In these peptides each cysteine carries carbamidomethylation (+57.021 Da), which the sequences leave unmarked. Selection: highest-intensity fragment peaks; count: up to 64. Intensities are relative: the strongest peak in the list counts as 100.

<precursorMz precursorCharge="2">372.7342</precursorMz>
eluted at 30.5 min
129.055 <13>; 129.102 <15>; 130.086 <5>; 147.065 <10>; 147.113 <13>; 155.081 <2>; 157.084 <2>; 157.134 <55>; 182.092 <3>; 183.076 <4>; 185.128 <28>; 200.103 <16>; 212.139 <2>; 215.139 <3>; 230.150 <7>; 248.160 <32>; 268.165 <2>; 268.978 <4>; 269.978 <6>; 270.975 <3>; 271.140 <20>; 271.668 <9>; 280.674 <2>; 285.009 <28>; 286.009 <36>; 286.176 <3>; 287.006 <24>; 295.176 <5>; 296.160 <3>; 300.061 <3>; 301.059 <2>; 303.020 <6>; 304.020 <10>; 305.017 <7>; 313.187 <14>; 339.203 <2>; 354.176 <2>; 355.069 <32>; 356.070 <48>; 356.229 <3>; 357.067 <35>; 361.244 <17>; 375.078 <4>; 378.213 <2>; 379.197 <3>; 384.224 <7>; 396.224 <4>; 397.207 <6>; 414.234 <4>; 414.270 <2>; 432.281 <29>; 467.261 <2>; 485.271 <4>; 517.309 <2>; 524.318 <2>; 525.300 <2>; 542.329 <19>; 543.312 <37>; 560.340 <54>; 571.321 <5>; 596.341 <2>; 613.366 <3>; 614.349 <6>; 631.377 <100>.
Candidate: LAQALTK, 99%
Chemical formula: C33H61N9O10
Mass error: -0.4 ppm
Share of listed intensity explained: 62%
Cleavages seen: 6 of 6
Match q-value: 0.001
Observed mass: 743.454 Da
Order not fixed by the main ion series: none
Peak labels: 129.102 = y1-H2O | 130.086 = y1-NH3 | 147.113 = y1 | 157.134 = a2 | 185.128 = b2 | 200.103 = AQ internal | 215.139 = LT internal | 230.150 = y2-H2O | 248.160 = y2 | 268.165 = ALT-H2O internal | 271.140 = AQA internal | 271.668 = y5-H2O^2+ | 280.674 = y5^2+ | 286.176 = ALT internal | 295.176 = b3-H2O | 296.160 = b3-NH3 | 313.187 = b3 | 356.229 = a4 | 361.244 = y3 | 384.224 = b4 | 414.234 = QALT internal | 414.270 = y4-H2O | 432.281 = y4 | 542.329 = y5-H2O | 543.312 = y5-NH3 | 560.340 = y5 | 613.366 = y6-H2O | 614.349 = y6-NH3 | 631.377 = y6

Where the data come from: Sampled organism(s): Candida albicans. Sample conditions: strain: SC5314; material: biofilm-derived extracellular vesicles; medium: RPMI 1640 with HEPES; time: 48 h biofilm growth. Proteins were proteolysed with trypsin. The instrument was Q Exactive HF.